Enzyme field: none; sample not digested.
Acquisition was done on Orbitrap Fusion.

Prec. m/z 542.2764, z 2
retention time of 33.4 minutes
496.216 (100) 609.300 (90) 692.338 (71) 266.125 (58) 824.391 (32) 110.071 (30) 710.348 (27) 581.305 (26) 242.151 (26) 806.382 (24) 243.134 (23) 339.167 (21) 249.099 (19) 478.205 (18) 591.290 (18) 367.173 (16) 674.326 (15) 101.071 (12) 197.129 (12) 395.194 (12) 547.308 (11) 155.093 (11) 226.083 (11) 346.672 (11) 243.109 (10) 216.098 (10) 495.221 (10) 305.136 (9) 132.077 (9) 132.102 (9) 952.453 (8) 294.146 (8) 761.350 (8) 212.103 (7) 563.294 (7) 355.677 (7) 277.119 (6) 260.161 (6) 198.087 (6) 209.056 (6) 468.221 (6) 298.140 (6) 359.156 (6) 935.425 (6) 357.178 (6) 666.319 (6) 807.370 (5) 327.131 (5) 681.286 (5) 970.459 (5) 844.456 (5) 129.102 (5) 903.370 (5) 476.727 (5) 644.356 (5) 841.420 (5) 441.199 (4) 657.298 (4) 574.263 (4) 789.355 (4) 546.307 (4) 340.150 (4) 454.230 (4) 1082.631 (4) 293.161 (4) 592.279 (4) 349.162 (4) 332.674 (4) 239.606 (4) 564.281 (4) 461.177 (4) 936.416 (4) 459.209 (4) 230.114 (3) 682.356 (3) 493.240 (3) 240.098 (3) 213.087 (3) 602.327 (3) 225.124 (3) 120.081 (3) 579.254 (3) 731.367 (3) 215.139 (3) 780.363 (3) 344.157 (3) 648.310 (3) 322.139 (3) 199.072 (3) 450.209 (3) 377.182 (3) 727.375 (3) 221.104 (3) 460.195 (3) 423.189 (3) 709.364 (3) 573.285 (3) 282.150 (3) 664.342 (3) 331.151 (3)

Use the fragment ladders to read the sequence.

The precursor is at m/z 542.2764, its charge is 2+, and its neutral mass is 1082.538 Da.

b ladder as read from the N-terminus, with a proton (1.007) as the base:
b2 266.125: +265.118 = a gap (could be H + Q, in either order)
b3 367.173: +101.048 = T
b4 496.216: +129.043 = E
b5 609.300: +113.084 = L/I
b6 710.348: +101.048 = T
b7 824.391: +114.043 = N
b8 952.453: +128.062 = Q
What is left from the last b ion to MH+ less water: 113.08 = L/I

Together the steps give [gap 265.118]TELTNQL, with each open stretch written as its mass. Leu and Ile weigh the same, so both are written L.

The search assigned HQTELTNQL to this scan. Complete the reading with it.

265.118 Da is HQ, whose residues add up to 265.117.
Peptide mass: 1082.536 Da (calculated).

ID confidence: very strong
Peaks accounted for: {"y1": 132.102, "y2": 260.161, "b2": 266.125, "b3": 367.173, "b4": 496.216, "b5": 609.300, "b6": 710.348, "b6++": 355.677, "b7": 824.391, "b8": 952.453, "b8++": 476.727, "y2-H2O": 242.151, "y2-NH3": 243.134, "y3-NH3": 357.178, "b2-NH3": 249.099, "b3-H2O": 349.162, "b4-H2O": 478.205, "b4-H2O++": 239.606, "b4-NH3++": 240.098, "b5-H2O": 591.290, "b5-NH3": 592.279, "b6-H2O": 692.338, "b6-H2O++": 346.672, "b7-H2O": 806.382, "b7-NH3": 807.370, "b8-NH3": 935.425, "a4": 468.221, "a5": 581.305, "a6": 682.356, "int. LT-H2O": 197.129, "int. TN-H2O": 198.087, "int. QT-H2O": 212.103, "int. LT": 215.139, "int. TN": 216.098, "int. QT": 230.114, "int. NQ": 243.109, "int. TNQ": 344.157, "int. QTE": 359.156, "immonium Q": 101.071, "immonium H": 110.071}